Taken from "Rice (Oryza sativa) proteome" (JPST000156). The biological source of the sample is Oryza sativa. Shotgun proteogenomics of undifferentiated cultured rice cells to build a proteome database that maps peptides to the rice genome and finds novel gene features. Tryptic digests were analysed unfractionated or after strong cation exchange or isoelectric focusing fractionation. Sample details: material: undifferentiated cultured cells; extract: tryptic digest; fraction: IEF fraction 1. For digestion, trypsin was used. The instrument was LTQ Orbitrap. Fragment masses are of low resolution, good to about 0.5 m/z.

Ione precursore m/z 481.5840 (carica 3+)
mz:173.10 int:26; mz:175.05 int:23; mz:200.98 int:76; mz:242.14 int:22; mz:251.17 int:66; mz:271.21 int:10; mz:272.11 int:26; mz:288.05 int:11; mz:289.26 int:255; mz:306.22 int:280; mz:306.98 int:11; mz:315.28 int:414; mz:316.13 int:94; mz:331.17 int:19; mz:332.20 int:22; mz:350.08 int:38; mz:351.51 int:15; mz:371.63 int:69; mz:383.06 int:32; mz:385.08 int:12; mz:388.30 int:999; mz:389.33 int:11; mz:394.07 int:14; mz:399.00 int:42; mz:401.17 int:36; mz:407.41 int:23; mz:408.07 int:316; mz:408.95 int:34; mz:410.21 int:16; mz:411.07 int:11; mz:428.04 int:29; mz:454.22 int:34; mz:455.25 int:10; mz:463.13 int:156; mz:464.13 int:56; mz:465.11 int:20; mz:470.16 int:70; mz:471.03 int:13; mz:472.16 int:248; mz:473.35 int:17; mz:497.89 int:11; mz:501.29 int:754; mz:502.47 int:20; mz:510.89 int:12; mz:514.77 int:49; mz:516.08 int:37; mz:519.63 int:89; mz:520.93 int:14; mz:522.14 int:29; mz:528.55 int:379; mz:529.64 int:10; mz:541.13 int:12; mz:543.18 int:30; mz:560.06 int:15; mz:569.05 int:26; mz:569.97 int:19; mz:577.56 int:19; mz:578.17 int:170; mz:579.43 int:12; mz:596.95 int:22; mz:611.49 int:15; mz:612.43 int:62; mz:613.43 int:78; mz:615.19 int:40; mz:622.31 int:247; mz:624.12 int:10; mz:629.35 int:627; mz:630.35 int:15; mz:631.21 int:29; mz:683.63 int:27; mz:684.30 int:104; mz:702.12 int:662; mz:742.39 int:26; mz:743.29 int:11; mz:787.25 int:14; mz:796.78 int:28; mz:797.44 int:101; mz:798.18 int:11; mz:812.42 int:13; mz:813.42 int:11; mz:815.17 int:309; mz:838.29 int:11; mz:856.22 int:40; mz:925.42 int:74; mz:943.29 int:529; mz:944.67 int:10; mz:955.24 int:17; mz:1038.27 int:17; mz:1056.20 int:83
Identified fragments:
- y1 +R, 175.05
- y2 +N, 289.26
- y3 +V, 388.30
- y4 +I, 501.29
- y4++, 251.17
- y5 +Q, 629.35
- y6 +I, 742.39
- y6++, 371.63
- y7++ +A, 407.41
- y11++, 622.31
- b2 +AE, 200.98
- b4 +SL, 401.17
- b8++, 408.07
- b9++ +Q, 472.16
- b10++ +I, 528.55
- y2-NH3, 272.11
- b7-NH3, 684.30
- b8-NH3, 797.44
- b9-NH3, 925.42
- a2, 173.10
- y5++ or b6++, 315.28
- b9-H2O++ or b9-NH3++, 463.13
- y10++ or b11++, 578.17
- y3 M+1, 389.33
- y4 M+1, 502.47
- y6 M+1, 743.29
Top candidate: AESLNDAIQIVNR
Probability: 90%
Mods: none | Formula: C60H103N19O22 | Calculated monoisotopic mass: 1441.7525 Da | Share of listed intensity explained: 61% | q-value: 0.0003 | From protein: methylmalonate-semialdehyde dehydrogenase (CoA acylating) (MMSDH1, O49218)